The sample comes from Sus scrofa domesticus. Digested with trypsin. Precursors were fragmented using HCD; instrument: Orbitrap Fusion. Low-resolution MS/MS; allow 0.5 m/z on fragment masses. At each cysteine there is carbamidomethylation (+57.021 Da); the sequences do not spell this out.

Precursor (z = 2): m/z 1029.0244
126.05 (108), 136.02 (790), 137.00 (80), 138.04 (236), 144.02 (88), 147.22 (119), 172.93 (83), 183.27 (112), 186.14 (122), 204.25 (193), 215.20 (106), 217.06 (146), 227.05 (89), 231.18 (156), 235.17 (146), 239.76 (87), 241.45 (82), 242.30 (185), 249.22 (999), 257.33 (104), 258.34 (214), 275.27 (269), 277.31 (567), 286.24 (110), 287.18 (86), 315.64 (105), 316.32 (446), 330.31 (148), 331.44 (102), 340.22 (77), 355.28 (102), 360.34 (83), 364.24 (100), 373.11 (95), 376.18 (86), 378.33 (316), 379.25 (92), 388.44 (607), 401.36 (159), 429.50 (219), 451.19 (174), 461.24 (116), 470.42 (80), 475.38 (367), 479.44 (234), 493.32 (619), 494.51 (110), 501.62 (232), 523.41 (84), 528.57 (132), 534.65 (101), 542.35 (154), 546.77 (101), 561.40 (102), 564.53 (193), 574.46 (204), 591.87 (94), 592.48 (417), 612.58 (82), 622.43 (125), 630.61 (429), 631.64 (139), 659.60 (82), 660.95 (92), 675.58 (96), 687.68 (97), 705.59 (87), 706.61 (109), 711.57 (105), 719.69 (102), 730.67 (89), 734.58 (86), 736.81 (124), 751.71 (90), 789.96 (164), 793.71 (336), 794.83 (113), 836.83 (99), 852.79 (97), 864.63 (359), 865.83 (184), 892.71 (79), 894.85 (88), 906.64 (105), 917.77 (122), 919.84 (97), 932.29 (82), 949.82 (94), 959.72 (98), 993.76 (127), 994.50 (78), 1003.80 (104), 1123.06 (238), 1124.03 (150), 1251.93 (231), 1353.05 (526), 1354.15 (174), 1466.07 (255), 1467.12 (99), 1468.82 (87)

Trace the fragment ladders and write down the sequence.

The neutral mass is 2056.034 Da for the 2+ precursor at m/z 1029.0244.

Beginning at water plus a proton (19.018), read the y ions from the C-terminus:
y1 147.22: +128.20 = K/Q
y2 275.27: +128.05 = K/Q
y3 388.44: +113.17 = L/I
y4 501.62: +113.18 = L/I
y5 630.61: +128.99 = E
y6 793.71: +163.10 = Y
y7 864.63: +70.92 = A
y8 993.76: +129.13 = E
y10 1251.93: +258.17 = possibly E + E
y11 1353.05: +101.12 = T
y12 1466.07: +113.02 = L/I
Subtract the last y ion from the whole peptide (MH+): 590.97 = an unread stretch

Starting from a proton (1.007), the b series reads from the N-terminus:
b2 277.31: +276.30 = a gap that fits E + F, or E + M(+15.99), or L/I + Y (order open)
b3 378.33: +101.02 = T
b4 493.32: +114.99 = D
b5 592.48: +99.16 = V
b6 705.59: +113.11 = L/I

Partial sequence: (276.30 Da)TDVLT(258.17 Da)EAYELL(K/Q)(K/Q). L stands for leucine or isoleucine, which have the same mass.

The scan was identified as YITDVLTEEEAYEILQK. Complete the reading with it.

276.30: YI, 276.147 by calculation
258.17: EE, 258.085 by calculation
The peptide's calculated mass is 2056.025 Da.

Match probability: 0.99
Explained peaks: 147.22 (y1 +K) | 275.27 (y2 +Q) | 388.44 (y3 +L) | 501.62 (y4 +I) | 630.61 (y5 +E) | 793.71 (y6 +Y) | 864.63 (y7 +A) | 993.76 (y8 +E) | 1251.93 (y10 +EE) | 1353.05 (y11 +T) | 1466.07 (y12 +L) | 277.31 (b2 +YI) | 378.33 (b3 +T) | 493.32 (b4 +D) | 592.48 (b5 +V) | 705.59 (b6 +L) | 257.33 (y2-H2O) | 258.34 (y2-NH3) | 612.58 (y5-H2O) | 360.34 (b3-H2O) | 475.38 (b4-H2O) | 574.46 (b5-H2O) | 687.68 (b6-H2O) | 249.22 (a2) | 564.53 (a5) | 379.25 (b3 M+1) | 494.51 (b4 M+1) | 631.64 (y5 M+1) | 794.83 (y6 M+1) | 865.83 (y7 M+1) | 1354.15 (y11 M+1) | 1467.12 (y12 M+1)